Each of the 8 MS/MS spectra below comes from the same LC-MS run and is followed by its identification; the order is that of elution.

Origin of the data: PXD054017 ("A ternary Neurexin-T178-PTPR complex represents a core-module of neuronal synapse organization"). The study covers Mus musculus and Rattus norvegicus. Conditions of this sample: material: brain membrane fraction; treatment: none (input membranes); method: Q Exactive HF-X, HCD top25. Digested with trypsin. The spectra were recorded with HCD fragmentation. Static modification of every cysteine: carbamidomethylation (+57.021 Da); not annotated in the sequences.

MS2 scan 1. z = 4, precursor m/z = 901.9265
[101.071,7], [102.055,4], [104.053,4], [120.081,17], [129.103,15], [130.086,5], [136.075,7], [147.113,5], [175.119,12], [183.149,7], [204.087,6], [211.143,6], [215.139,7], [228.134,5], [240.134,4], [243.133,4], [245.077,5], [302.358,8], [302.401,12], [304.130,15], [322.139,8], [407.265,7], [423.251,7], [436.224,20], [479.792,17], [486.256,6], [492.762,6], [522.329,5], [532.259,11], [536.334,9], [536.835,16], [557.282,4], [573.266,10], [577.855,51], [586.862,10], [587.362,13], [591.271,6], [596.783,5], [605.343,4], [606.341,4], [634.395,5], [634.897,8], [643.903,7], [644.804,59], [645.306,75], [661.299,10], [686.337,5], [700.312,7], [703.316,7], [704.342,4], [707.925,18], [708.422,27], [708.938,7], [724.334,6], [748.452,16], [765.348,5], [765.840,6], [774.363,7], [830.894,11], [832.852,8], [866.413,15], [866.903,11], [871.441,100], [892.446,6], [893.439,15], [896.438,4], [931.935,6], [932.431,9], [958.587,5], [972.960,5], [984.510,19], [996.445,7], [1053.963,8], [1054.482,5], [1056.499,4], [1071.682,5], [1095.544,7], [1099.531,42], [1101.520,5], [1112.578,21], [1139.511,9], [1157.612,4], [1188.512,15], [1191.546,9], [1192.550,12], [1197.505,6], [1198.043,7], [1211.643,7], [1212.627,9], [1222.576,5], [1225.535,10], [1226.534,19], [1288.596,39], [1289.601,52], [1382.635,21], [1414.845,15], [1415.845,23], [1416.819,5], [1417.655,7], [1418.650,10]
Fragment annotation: y1 +R 175.119; y4 +GHY 532.259; y5 +E 661.299; y6 +L 774.363; y7 +P 871.441; y7++ 436.224; y8 +L 984.510; y8++ 492.762; y9 +Q 1112.578; y10 +V 1211.643; y10++ 606.341; y17++ 972.960; b4 486.256; b5 +A 557.282; b6 +E 686.337; b14++ 830.894; b15++ +A 866.413; b16++ +M 931.935; b17++ +E 996.445; b18++ +D 1053.963; b21++ +EGT 1197.505; y5-H2O++ 322.139; y9-NH3 1095.544; b9-H2O 1054.482; b12-NH3++ 700.312; b13-H2O++ 765.348; b13-NH3++ 765.840; b21-H2O++ 1188.512; immonium Q 101.071; immonium E 102.055; immonium M 104.053; immonium Y 136.075; b15++ iso1 866.903; b16++ iso1 932.431; y10 iso1 1212.627
Leading candidate: KLEDAEKEEEQSMLAMEDEGTVQLPLEGHYR - almost certain

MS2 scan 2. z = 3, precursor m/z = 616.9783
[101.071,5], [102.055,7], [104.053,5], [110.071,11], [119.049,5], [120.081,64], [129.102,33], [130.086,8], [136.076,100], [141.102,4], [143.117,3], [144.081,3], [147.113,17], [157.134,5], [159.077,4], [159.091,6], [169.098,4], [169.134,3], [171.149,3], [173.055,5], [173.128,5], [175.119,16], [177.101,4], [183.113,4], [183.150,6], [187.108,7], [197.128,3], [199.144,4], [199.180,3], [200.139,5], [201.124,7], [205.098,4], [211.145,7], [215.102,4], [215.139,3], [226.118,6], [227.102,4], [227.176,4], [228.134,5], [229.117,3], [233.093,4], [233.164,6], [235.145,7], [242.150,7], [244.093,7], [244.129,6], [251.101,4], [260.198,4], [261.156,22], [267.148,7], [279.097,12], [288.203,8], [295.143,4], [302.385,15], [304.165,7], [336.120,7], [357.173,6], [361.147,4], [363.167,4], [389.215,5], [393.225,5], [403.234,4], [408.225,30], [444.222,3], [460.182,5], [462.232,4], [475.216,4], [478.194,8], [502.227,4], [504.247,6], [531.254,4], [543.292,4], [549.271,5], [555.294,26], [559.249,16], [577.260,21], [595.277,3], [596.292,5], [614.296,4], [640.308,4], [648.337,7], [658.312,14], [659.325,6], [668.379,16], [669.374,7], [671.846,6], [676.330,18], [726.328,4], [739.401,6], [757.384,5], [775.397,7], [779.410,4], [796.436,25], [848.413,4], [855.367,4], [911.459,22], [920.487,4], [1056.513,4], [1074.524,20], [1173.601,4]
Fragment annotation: y1 +K 147.113; y2 +N 261.156; y3 +F 408.225; y4 +F 555.294; y5 +L 668.379; y7 +GA 796.436; y8 +D 911.459; y9 +Y 1074.524; y10 +V 1173.601; b2 +VD 215.102; b6 577.260; b7 +V 676.330; b8 +V 775.397; y1-H2O 129.102; y1-NH3 130.086; y7-NH3 779.410; y9-H2O 1056.513; b6-H2O 559.249; b7-H2O 658.312; b8-H2O 757.384; a2 187.108; a3 244.129; a6 549.271; a7 648.337; int GT 159.077; int VV-CO 171.149; int DG 173.055; int GF-CO 177.101; int VV 199.144; int GF 205.098; int GAL 242.150; int DGA 244.093; int YD-CO 251.101; int FF-CO 267.148; int YD 279.097; int FF 295.143; int GFV 304.165; int YDG 336.120; int DGAL 357.173; int GTGF 363.167; int GALF 389.215; int GFVV 403.234; immonium F 120.081; immonium Y 136.076; b7-H2O iso1 659.325; y5 iso1 669.374
Leading candidate: VDGTGFVVYDGALFFNK - almost certain

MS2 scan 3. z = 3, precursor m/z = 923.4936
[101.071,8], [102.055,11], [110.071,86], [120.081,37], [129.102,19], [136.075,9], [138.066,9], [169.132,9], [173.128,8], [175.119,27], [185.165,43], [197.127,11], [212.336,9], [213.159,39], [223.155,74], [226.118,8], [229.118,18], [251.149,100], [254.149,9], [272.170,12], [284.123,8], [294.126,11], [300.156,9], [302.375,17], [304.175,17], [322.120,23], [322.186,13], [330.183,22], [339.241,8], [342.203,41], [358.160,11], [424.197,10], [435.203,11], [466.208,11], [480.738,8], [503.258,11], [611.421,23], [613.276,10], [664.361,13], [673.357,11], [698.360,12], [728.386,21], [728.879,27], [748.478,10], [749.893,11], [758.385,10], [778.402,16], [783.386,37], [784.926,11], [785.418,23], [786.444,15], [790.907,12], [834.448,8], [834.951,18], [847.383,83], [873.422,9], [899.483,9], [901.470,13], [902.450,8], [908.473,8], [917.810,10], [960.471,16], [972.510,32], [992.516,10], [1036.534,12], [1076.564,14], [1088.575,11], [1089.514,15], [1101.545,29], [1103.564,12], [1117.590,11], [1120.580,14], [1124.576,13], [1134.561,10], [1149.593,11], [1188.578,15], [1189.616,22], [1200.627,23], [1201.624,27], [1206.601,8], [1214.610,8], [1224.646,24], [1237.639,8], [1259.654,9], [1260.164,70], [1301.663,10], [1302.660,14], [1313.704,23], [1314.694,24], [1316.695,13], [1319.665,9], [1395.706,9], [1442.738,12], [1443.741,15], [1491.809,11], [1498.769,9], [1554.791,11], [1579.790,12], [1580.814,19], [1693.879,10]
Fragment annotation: y1 +R 175.119; y4 +QAE 503.258; y6 +AV 673.357; y7 +I 786.444; y8 +D 901.470; y9 +A 972.510; y10 +E 1101.545; y11 +V 1200.627; y12 +L 1313.704; y13 +E 1442.738; y14 +H 1579.790; y23++ 1259.654; b2 +HL 251.149; b3 +A 322.186; b10 1076.564; b13++ +LHE 728.386; b14++ +L 784.926; b15++ +V 834.448; y3-NH3 358.160; y16-NH3++ 902.450; b21-H2O++ 1124.576; b23-NH3++ 1224.646; a2 223.155; p-NH3+++ 917.810; int VEA 300.156; int DLL 342.203; immonium Q 101.071; immonium E 102.055; immonium H 110.071; b13++ iso1 728.879; y11 iso1 1201.624; y12 iso1 1314.694; y13 iso1 1443.741; y14 iso1 1580.814
Leading candidate: HLAGVEDLLQLHELVEADIAVQAER - almost certain

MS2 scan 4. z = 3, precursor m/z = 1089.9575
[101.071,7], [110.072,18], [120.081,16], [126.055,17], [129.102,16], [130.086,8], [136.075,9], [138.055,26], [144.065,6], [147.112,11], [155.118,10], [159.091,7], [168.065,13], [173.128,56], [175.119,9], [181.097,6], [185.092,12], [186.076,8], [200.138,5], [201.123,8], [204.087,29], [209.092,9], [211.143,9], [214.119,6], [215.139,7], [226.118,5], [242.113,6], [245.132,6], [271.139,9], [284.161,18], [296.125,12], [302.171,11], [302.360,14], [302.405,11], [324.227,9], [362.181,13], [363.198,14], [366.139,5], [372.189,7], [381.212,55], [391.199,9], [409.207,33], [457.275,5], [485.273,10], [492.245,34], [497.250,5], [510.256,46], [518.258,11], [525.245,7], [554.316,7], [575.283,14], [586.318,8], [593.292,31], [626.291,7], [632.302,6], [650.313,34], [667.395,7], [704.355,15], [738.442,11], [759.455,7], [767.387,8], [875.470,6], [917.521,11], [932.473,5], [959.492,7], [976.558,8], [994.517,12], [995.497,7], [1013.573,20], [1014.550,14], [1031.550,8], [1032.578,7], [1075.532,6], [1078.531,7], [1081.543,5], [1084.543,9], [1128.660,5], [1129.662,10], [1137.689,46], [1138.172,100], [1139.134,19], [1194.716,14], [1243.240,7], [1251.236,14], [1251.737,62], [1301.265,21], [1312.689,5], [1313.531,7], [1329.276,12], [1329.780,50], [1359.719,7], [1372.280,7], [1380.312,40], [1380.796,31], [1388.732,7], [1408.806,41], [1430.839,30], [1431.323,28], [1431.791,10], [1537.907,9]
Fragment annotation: y1 +K 147.112; y4 +NQE 518.258; y6 +SV 704.355; y9 +PLV 1013.573; y13 1408.806; y21++ 1137.689; y23++ +NI 1251.236; y25++ +GV 1329.276; b2 +[Gln->pyro-Glu]-QP 209.092; b3 +S 296.125; b4 +I 409.207; b5 +T 510.256; b8 +TGV 767.387; b10 +NI 994.517; y1-H2O 129.102; y1-NH3 130.086; y21-H2O++ 1128.660; b4-H2O 391.199; b5-H2O 492.245; b6-H2O 593.292; b7-H2O 650.313; a2 181.097; a4 381.212; int GVN 271.139; int SIT-H2O 284.161; int SIT 302.171; int IPI 324.227; int TGVN 372.189; int PIITE 554.316; int PIITEL 667.395; immonium Q 101.071; y21++ iso1 1138.172
Leading candidate: [Gln->pyro-Glu]-QPSITTGVNIPIITELAKPGKLPLVSVNQEK - highly likely

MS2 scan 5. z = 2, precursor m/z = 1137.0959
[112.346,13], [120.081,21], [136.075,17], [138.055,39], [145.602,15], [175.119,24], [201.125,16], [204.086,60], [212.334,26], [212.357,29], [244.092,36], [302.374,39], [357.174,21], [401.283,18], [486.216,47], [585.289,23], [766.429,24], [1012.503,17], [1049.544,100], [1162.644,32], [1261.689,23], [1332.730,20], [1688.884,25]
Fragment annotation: y1 +R 175.119; y6 766.429; y9 +PAD 1049.544; y10 +L 1162.644; y11 +V 1261.689; y12 +A 1332.730; y15 +VQE 1688.884; b2 +DQ 244.092; b3 +L 357.174; b4 +E 486.216; b5 +V 585.289; b9 1012.503; int SL 201.125; immonium F 120.081
Leading candidate: DQLEVVQEAVLPADIMFSLR - almost certain

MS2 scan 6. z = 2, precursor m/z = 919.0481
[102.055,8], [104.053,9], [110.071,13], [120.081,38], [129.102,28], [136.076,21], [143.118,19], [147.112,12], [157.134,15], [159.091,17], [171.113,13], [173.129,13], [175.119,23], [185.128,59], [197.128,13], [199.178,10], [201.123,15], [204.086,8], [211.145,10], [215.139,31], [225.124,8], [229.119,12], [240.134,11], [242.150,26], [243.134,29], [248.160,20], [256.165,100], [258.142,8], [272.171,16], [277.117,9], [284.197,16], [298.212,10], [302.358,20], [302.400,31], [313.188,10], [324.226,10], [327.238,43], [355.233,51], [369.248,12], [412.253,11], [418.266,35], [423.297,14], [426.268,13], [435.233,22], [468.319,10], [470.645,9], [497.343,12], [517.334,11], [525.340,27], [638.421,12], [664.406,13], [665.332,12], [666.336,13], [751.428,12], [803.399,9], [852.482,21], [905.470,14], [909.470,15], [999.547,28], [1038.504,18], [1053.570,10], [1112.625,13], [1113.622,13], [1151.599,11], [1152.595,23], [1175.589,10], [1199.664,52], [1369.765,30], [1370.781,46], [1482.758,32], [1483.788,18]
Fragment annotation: y1 +K 147.112; y2 +T 248.160; y4 +GI 418.266; y5 +V 517.334; y6 +F 664.406; y7 +S 751.428; y8 +T 852.482; y9 +F 999.547; y10 +I 1112.625; y11 +S 1199.664; y13 +GI 1369.765; b2 +LA 185.128; b3 +A 256.165; b4 +V 355.233; b5 +L 468.319; b6 +G 525.340; b7 +I 638.421; y1-H2O 129.102; a2 157.134; a4 327.238; a6 497.343; int GIS-H2O 240.134; int AAV 242.150; int GIS 258.142; int AVL 284.197; immonium F 120.081; y10 iso1 1113.622; y13 iso1 1370.781
Leading candidate: LAAVLGISIFTSFVGITK - almost certain

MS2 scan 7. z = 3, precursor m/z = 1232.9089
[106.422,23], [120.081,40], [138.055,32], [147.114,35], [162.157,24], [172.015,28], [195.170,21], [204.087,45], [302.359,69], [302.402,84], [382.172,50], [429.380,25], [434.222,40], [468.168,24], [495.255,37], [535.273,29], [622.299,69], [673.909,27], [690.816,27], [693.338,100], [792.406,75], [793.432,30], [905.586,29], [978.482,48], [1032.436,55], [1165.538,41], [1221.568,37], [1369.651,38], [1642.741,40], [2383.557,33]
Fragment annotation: y1 +K 147.114; y4 +ASE 434.222; y5 +T 535.273; y6 +S 622.299; y7 +A 693.338; y8 +V 792.406; y9 +W 978.482; y11 +DQ 1221.568; b4 382.172; b5 +I 495.255; immonium F 120.081
Leading candidate: [Gln->pyro-Glu]-QVNGIDPNRDSAEFDLLFENAFDQWVASTASEK - highly likely

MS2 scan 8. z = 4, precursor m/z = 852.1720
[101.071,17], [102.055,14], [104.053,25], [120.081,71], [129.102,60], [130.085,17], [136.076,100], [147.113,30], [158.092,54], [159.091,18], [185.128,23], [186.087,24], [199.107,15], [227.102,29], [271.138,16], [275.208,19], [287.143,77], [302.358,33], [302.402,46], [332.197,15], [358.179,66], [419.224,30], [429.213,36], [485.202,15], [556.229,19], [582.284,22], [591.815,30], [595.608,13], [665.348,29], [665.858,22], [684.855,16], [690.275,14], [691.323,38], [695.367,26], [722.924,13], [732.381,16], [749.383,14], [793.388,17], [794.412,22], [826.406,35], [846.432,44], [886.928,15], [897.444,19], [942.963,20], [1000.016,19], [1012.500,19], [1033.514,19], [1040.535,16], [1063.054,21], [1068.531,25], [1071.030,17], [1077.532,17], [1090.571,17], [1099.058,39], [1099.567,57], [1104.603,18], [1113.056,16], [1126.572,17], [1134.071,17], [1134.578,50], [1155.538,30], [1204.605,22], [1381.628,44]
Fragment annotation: y1 +K 147.113; y3 +GQ 332.197; y4 +S 419.224; y5 +Y 582.284; y6 +L 695.367; y7 +M 826.406; y8 +A 897.444; y11 +SGN 1155.538; y13 +PE 1381.628; y13++ 691.323; b2 +NA 186.087; y1-H2O 129.102; y1-NH3 130.085; b13-NH3++ 749.383; a2 158.092; int PESGN 485.202; int PESGNA 556.229; immonium Q 101.071; immonium E 102.055; immonium M 104.053; immonium F 120.081; immonium Y 136.076
Leading candidate: NAPSLLIHFINM[Oxidation]FLFSYPESGNAMLYSGQK - highly likely